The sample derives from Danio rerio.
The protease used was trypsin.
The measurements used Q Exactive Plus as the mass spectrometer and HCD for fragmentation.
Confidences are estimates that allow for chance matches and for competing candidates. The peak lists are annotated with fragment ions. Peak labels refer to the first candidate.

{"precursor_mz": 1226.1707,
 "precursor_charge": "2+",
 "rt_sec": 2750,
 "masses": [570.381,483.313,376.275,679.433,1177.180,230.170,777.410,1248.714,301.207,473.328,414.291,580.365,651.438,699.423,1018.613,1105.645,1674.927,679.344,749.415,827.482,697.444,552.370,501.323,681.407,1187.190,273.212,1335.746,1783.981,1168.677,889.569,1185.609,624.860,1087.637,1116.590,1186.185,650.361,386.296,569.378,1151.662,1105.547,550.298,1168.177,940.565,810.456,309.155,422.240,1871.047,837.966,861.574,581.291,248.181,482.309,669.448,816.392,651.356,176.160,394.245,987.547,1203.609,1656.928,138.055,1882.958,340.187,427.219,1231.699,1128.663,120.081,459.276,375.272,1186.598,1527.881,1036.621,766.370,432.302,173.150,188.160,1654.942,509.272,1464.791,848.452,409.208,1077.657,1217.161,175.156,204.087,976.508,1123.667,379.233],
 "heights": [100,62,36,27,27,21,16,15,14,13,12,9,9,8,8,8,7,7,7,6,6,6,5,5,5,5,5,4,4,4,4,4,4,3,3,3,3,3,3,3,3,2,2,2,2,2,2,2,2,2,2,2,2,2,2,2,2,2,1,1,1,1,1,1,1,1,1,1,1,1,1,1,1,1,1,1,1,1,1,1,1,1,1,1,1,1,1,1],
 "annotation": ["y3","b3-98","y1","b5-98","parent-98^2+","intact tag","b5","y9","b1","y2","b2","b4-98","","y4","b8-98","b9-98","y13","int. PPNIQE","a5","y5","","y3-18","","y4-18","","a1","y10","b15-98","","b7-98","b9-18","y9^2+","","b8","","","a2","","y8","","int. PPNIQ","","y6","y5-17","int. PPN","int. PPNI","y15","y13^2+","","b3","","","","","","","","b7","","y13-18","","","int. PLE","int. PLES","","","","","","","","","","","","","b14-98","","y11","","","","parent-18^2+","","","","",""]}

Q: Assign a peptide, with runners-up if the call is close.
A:
1. (+229.16)-ALS(+79.97)PVPLESPPNIQEPPK(+229.16): 99%

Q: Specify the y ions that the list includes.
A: y1, y2, y3, y4, y5, y6, y8, y9, y10, y11, y13 and y15.

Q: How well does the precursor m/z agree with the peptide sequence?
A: The calculated m/z comes out at 1226.1687, for an error of +1.7 ppm.